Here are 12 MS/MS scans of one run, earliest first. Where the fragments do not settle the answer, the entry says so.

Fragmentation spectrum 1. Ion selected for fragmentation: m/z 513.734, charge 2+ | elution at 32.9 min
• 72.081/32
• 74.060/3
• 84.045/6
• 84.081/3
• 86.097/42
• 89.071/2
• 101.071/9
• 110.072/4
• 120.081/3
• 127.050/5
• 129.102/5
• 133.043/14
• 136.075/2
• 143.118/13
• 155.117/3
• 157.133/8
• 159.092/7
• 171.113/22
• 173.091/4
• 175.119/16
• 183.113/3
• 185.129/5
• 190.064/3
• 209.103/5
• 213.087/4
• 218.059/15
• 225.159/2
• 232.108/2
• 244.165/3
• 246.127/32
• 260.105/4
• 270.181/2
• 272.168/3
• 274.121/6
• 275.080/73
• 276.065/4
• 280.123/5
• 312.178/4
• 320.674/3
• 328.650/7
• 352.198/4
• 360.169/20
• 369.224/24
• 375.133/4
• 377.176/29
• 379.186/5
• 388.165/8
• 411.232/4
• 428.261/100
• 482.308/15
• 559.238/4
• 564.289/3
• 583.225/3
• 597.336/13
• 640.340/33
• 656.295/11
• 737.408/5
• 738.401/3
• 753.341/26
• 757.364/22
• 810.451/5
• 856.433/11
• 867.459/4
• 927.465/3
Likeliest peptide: C[Carbamidomethyl]LPPHC[Carbamidomethyl]SR, good, 90%
Marked peaks:
175.119	y1
559.238	y4
280.123	y4++
656.295	y5
328.650	y5++
753.341	y6
377.176	y6++
274.121	b2
133.043	a1
246.127	a2
86.097	immonium L/I
110.072	immonium H

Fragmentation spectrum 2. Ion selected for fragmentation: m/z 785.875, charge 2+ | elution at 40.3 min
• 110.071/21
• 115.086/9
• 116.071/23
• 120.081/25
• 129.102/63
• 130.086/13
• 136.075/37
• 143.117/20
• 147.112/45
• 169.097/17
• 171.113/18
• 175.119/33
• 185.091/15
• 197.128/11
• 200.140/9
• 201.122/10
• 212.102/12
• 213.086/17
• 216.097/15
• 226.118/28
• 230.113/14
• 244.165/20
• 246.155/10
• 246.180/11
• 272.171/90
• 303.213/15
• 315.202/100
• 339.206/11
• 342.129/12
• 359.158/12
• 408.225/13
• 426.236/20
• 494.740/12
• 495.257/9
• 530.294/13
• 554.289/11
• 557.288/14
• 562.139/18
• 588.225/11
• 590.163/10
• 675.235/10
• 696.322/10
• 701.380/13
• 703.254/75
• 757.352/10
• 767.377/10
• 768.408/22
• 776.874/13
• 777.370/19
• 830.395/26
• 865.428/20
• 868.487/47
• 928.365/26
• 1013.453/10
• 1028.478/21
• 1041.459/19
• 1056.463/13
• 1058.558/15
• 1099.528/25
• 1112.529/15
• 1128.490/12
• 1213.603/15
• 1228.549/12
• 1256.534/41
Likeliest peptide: M[Oxidation]AD[Dehydrated]C[Carbamidomethyl]GGLPQISQPAK, good, 85%
Marked peaks:
147.112	y1
315.202	y3
530.294	y5
868.487	y8
590.163	b6
703.254	b7
928.365	b9
1041.459	b10
1128.490	b11
1256.534	b12
129.102	y1-H2O
130.086	y1-NH3
200.140	y2-H2O
201.122	y2-NH3
426.236	y4-NH3
1013.453	a10
1228.549	a12
776.874	prec-H2O++
777.370	prec-NH3++
554.289	internal-PQISQ

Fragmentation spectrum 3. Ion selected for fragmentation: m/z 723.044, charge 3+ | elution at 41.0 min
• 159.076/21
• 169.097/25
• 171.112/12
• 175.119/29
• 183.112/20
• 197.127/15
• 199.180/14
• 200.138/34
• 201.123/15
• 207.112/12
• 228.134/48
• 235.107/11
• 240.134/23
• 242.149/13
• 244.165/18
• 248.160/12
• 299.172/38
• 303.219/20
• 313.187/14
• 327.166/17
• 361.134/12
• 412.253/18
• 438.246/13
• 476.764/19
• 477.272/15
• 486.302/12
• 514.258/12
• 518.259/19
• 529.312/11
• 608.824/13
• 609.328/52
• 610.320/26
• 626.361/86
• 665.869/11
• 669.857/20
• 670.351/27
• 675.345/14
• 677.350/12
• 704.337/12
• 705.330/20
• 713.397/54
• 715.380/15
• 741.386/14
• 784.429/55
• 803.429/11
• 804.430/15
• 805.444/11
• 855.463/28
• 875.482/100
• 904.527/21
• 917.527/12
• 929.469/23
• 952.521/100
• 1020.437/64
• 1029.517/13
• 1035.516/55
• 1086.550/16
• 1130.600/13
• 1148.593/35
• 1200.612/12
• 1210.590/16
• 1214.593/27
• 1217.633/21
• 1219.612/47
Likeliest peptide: SASDINLKGEAQPAASPGPSLR with an M+1 precursor, good, 90%
Marked peaks:
175.119	y1
529.312	y5
626.361	y6
713.397	y7
784.429	y8
855.463	y9
952.521	y10
476.764	y10++
159.076	b2
361.134	b4
1086.550	b11
1214.593	b12
228.134	y4-NH3++
609.328	y6-NH3
240.134	internal-PAA
327.166	internal-PAAS

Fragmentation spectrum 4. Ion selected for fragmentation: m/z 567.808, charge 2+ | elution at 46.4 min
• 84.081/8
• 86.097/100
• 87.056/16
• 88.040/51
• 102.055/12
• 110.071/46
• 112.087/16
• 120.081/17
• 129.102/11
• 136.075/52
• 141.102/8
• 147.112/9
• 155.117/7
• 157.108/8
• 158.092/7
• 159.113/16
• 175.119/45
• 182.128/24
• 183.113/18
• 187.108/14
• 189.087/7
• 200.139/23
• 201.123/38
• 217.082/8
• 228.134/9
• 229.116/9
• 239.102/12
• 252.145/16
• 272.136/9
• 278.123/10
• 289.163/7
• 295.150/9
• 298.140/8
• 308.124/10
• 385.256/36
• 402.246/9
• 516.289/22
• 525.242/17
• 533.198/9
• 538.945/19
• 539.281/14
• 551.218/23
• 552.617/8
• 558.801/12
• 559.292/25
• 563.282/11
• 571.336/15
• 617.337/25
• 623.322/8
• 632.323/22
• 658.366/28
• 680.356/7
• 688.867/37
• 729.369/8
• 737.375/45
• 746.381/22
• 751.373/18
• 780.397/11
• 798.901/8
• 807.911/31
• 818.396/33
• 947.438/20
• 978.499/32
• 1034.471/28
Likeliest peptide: RPTYTNLNR, good, 90%
Marked peaks:
175.119	y1
289.163	y2
402.246	y3
516.289	y4
617.337	y5
780.397	y6
978.499	y8
157.108	y1-H2O
158.092	y1-NH3
272.136	y2-NH3
558.801	prec-H2O++
559.292	prec-NH3++
86.097	immonium L/I
87.056	immonium N
112.087	immonium R-NH3
136.075	immonium Y

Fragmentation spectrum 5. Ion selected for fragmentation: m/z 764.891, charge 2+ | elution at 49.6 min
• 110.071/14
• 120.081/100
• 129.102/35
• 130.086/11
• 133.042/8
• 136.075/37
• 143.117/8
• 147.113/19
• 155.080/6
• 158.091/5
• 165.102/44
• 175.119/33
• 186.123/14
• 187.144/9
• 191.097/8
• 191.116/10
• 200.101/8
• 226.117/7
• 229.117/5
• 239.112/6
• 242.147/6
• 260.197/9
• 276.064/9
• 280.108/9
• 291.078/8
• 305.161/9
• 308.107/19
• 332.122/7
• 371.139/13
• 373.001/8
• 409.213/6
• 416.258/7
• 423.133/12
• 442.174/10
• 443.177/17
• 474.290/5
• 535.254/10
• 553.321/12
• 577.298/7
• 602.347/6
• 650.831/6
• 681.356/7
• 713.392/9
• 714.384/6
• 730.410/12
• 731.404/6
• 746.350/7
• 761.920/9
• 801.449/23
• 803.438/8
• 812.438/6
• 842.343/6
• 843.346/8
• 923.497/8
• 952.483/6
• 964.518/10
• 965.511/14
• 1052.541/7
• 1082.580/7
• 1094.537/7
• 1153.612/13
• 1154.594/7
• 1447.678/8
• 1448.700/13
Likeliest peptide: LDFTEEQIHQIR, good, 95%
Marked peaks:
175.119	y1
416.258	y3
553.321	y4
923.497	y7
1052.541	y8
577.298	y9++
650.831	y10++
229.117	b2
158.091	y1-NH3
110.071	immonium H
120.081	immonium F

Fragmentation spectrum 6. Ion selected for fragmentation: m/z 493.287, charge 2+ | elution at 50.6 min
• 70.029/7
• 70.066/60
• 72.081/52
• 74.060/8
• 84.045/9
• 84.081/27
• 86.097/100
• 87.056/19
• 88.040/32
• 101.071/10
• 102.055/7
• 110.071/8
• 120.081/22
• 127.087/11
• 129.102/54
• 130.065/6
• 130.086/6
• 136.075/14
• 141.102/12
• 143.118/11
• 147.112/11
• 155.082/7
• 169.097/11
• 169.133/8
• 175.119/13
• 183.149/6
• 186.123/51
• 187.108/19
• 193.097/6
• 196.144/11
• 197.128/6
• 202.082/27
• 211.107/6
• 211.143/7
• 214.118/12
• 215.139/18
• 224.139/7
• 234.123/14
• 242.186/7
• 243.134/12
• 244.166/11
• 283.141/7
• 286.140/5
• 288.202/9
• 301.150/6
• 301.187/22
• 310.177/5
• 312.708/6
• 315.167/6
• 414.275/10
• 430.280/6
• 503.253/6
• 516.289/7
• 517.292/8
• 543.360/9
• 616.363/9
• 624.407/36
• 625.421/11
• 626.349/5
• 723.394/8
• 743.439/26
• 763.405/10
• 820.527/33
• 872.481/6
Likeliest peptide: LEAELAALR, fair, 80%
Marked peaks:
175.119	y1
288.202	y2
430.280	y4
543.360	y5
743.439	y7
872.481	y8
243.134	b2
215.139	a2
84.045	immonium E-H2O
86.097	immonium L/I
102.055	immonium E

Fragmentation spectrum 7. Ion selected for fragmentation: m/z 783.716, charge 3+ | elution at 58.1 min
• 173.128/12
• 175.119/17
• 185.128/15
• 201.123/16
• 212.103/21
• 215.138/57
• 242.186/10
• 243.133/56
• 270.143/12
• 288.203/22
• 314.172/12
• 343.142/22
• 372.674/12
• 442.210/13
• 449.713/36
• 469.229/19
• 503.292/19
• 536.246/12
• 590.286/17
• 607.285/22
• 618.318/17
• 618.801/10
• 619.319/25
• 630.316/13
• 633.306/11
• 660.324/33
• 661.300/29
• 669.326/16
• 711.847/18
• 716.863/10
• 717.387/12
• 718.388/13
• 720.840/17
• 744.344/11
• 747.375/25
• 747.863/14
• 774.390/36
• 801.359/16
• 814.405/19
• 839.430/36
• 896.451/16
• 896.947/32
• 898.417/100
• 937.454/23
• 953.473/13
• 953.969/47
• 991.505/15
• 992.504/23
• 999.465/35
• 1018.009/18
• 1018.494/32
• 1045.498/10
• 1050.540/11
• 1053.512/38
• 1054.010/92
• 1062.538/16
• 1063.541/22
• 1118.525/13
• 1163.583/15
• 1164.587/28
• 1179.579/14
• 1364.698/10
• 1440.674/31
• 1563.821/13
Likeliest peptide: LEAENN[Deamidated]LAAYRQEADEATLAR, fair, 70%; LEAEN[Deamidated]NLAAYRQEADEATLAR, speculative, 25%
Positional isomers that this scan does not fully resolve.
Marked peaks, assuming the first:
175.119	y1
630.316	y11++
711.847	y12++
747.375	y13++
839.430	y15++
896.947	y16++
953.969	y17++
1018.494	y18++
1054.010	y19++
1118.525	y20++
243.133	b2
314.172	b3
774.390	y14-NH3++
1045.498	y19-NH3++
215.138	a2

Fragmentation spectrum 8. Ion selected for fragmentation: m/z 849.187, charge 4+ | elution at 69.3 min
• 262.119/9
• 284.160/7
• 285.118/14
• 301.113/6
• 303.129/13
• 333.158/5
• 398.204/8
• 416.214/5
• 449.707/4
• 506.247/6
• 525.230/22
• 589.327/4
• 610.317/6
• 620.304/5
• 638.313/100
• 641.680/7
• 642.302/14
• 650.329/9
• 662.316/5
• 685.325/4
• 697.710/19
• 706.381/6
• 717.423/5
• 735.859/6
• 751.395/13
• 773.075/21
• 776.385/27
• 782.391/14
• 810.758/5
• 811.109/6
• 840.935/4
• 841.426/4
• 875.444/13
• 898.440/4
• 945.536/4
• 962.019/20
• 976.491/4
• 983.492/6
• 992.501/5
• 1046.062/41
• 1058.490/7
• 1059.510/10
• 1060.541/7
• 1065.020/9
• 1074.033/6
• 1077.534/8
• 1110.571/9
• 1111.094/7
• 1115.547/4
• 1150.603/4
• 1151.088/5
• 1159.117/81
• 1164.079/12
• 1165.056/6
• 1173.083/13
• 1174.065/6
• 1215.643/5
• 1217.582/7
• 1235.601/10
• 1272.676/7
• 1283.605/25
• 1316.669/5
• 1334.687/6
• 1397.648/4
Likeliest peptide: SQSLTN[Deamidated]AFNLPEPAPPRPSLSQDEVKAETIR, fair, 65%; SQSLTNAFN[Deamidated]LPEPAPPRPSLSQDEVKAETIR, speculative, 10%; SQSLTNAFNLPEPAPPRPSLSQDEVKAETIR with an M+1 precursor, speculative, 10%
Marked peaks, assuming the first:
589.327	y5
717.423	y6
945.536	y8
962.019	y17++
641.680	y17+++
1046.062	y19++
697.710	y19+++
1110.571	y20++
1159.117	y21++
773.075	y21+++
1215.643	y22++
1272.676	y23++
303.129	b3
416.214	b4
1150.603	y21-NH3++
285.118	b3-H2O
398.204	b4-H2O
1059.510	b10-H2O
333.158	internal-AFN

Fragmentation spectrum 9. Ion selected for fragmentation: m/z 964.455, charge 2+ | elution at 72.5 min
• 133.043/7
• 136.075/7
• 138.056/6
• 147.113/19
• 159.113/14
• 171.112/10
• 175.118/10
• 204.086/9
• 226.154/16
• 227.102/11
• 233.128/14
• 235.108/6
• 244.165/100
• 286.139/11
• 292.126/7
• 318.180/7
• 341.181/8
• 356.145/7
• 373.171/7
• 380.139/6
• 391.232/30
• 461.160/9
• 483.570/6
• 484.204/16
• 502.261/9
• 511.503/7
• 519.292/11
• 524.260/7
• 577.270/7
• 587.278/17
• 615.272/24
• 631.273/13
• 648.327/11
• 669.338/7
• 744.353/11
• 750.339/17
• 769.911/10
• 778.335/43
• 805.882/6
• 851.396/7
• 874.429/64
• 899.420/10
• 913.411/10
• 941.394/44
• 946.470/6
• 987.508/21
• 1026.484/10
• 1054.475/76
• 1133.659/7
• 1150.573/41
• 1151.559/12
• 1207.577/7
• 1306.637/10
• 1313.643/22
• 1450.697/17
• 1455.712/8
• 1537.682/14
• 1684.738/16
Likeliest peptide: LGFC[Carbamidomethyl]HYYLPEEQFPK, firm, 99%
Marked peaks:
147.113	y1
244.165	y2
391.232	y3
519.292	y4
648.327	y5
874.429	y7
987.508	y8
1150.573	y9
1313.643	y10
1450.697	y11
171.112	b2
318.180	b3
615.272	b5
778.335	b6
941.394	b7
1054.475	b8
1537.682	b12
1684.738	b13
226.154	y2-H2O
502.261	y4-NH3
587.278	a5
750.339	a6
1026.484	a8
227.102	internal-PE
356.145	internal-PEE
461.160	internal-C[Carbamidomethyl]HY
484.204	internal-PEEQ
631.273	internal-PEEQF
133.043	immonium C(cam)
136.075	immonium Y

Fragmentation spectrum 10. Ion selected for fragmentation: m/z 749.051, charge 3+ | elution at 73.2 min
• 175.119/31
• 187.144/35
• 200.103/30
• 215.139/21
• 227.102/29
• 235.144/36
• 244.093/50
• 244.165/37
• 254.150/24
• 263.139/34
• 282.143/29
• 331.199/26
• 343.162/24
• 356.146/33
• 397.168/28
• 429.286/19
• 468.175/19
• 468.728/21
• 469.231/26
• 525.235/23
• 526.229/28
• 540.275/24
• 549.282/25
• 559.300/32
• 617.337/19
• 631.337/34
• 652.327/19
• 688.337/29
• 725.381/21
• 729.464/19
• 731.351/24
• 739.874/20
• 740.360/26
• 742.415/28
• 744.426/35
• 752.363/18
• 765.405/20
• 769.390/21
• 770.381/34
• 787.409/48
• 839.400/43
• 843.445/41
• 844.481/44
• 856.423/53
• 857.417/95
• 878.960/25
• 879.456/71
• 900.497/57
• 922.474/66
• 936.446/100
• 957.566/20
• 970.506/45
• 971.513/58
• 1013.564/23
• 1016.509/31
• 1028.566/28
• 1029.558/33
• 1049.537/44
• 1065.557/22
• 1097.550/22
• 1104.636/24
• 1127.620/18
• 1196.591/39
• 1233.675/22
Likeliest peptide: [Carbamidomethyl]-RPTPQDSPIFLPVDDTSFR, speculative, 30%
Marked peaks:
175.119	y1
1016.509	y18++
752.363	b6
839.400	b7
936.446	b8
468.728	b8++
1049.537	b9
1196.591	b10

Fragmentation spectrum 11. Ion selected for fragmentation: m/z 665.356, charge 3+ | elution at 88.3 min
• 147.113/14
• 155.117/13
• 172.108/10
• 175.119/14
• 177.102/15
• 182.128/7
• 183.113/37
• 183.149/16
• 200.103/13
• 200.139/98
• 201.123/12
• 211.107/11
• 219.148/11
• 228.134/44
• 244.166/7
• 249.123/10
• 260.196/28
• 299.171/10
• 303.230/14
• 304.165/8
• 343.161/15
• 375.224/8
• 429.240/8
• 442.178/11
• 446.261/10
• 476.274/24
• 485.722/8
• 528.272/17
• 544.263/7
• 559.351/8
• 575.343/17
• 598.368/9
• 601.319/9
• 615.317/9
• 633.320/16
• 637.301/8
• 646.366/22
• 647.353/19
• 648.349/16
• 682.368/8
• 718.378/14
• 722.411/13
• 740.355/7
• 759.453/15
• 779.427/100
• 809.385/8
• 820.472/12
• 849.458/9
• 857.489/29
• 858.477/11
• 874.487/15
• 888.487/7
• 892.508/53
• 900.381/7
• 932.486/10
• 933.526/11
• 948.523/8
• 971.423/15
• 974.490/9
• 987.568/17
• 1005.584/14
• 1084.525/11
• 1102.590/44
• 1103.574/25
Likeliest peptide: QVGNKTEC[Carbamidomethyl]ALLGFVTDLK with an M+1 precursor, good, 95%
Marked peaks:
147.113	y1
260.196	y2
375.224	y3
476.274	y4
575.343	y5
722.411	y6
779.427	y7
892.508	y8
1005.584	y9
228.134	b2
874.487	y8-H2O
211.107	b2-NH3
740.355	b7-NH3
900.381	b8-NH3
971.423	b9-NH3
485.722	b9-H2O++
1084.525	b10-NH3
200.139	a2
183.113	internal-VT-H2O
201.123	internal-VT
304.165	internal-GFV

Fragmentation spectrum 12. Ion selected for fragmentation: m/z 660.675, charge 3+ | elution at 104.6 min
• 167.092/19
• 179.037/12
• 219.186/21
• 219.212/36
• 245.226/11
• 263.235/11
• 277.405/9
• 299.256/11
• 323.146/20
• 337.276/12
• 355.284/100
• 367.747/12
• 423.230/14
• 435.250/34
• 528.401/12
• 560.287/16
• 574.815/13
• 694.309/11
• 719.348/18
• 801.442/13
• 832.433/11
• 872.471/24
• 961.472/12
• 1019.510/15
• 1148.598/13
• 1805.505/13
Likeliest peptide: [Carbamidomethyl]-HQPADLLEFALQHFTR, tentative, 45%; H[Carbamidomethyl]QPADLLEFALQHFTR, speculative, 25%
Positional isomers that this scan does not fully resolve.
Marked peaks, assuming the first:
423.230	y3
560.287	y4
801.442	y6
872.471	y7
1148.598	y9
323.146	b2
719.348	b6
832.433	b7
961.472	b8
167.092	a1

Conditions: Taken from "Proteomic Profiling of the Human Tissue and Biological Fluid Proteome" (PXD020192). The analysed material came from Homo sapiens. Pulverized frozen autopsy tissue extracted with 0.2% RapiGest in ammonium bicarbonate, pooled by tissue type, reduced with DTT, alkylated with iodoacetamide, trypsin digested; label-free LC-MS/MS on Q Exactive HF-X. Recorded for this sample: material: frontal cortex; clinical group: normal. The sample was digested using trypsin. The peptide ions were fragmented by HCD.